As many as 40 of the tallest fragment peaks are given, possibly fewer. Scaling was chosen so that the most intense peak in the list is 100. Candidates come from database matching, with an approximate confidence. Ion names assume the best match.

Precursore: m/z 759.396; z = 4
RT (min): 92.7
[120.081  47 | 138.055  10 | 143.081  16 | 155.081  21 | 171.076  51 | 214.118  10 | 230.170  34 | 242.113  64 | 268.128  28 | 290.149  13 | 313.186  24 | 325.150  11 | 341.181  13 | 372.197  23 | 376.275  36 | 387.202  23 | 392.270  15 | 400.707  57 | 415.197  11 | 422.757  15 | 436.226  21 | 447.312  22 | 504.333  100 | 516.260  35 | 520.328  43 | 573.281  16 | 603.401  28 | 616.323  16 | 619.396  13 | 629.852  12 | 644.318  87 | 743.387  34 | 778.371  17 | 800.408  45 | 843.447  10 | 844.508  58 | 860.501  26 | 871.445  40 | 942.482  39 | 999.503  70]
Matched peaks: 504.33 = y(3)+ | 644.32 = b(5)+ | 999.50 = b(10)+ | 242.11 = int. P[Oxidation]GA | 844.51 = y(7)+ | 171.08 = int. P[Oxidation]G | 120.08 = immonium F | 800.41 = b(7)+ | 871.45 = b(8)+ | 942.48 = b(9)+ | 376.28 = y(1)+ | 516.26 = b(3)+ | 743.39 = b(6)+ | 230.17 = cleaved tag | 603.40 = y(4)+ | 268.13 = int. GPP[Oxidation] | 447.31 = y(2)+ | 155.08 = int. GP | 143.08 = int. AA | 573.28 = b(4)+ | 616.32 = a(5)+ | 422.76 = y(7)++ | 341.18 = int. P[Oxidation]GAV | 629.85 = y(11)++ | 325.15 = int. GPP[Oxidation]G | 415.20 = int. PP[Oxidation]GF | 843.45 = a(8)+
Interpretation: [TMT6plex]-GNDGAVGAAGPP[Oxidation]GPTGPTGPP[Oxidation]GFP[Oxidation]GAVGAK[TMT6plex]
Confidence in the match: 25%
Precursor neutral mass: 3033.555 Da

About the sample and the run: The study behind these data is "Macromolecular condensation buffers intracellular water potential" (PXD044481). The sample material stems from Mus musculus. Experimental condition: material: primary lung fibroblasts; tmt channels: control, hypoosmotic, hyperosmotic, low temperature, high temperature (duplicates) mixed in one run. The protease used was trypsin. Note that the data were acquired on Q Exactive with HCD fragmentation.